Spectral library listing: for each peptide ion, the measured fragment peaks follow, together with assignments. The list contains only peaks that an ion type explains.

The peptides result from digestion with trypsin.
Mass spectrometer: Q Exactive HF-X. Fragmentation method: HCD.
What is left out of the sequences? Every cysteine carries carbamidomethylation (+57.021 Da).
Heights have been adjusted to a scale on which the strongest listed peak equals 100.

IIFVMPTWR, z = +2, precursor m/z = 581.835
936.489/100 <y7>|199.183/86 <a2>|559.306/49 <y4>
690.349/47 <y5>|227.179/45 <b2>|789.418/31 <y6>
120.083/21 <F immonium>|374.249/20 <b3>|219.152/18 <internal FV-CO>
247.147/15 <internal FV>|261.164/7 <internal IF>|175.121/6 <y1>
542.280/6 <y4-NH3>|1049.573/5 <y8>|360.234/5 <internal IFV>
233.169/4 <internal IF-CO>|473.317/4 <b4>|345.679/3 <y5²⁺>
445.322/3 <a4>|280.157/2 <y4²⁺>|378.191/2 <internal FVM>
673.322/2 <y5-NH3>|491.277/2 <internal IFVM>|541.296/1 <y4-H2O>
361.202/1 <y2>|462.253/1 <y3>|159.094/1 <W immonium>
Reliability: very high

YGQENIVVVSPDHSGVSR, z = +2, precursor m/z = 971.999
941.457/100 <y9>|1238.666/87 <y12>|1139.596/84 <y11>
1040.526/79 <y10>|854.423/50 <y8>|705.331/33 <b6>
642.341/33 <y6>|688.303/27 <b6-NH3>|804.401/22 <b7>
903.470/18 <b8>|963.489/16 <precursor-NH3²⁺>|575.219/16 <b5-NH3>
592.244/15 <b5>|787.372/15 <b7-NH3>|349.155/14 <b3>
677.336/13 <a6>|478.201/13 <b4>|1351.749/12 <y13>
1465.803/10 <y14>|505.279/9 <y5>|1002.538/9 <b9>
962.998/8 <precursor-H2O²⁺>|357.182/8 <internal ENI>|101.073/8 <Q immonium>
262.155/8 <y2>|886.444/7 <b8-NH3>|786.390/7 <b7-H2O>
136.078/7 <Y immonium>|776.402/6 <a7>|733.407/6 <y14²⁺>
175.121/5 <y1>|418.248/5 <y4>|985.512/5 <b9-NH3>
456.255/5 <internal ENIV>|258.112/5 <internal QE>|315.137/4 <internal GQE>
923.454/4 <y9-H2O>|797.919/4 <y15²⁺>|244.096/4 <internal EN>
228.138/4 <internal NI>|1089.579/4 <b10>|327.208/3 <internal NIV>
890.462/3 <y17²⁺>|450.206/3 <a4>
Reliability: very high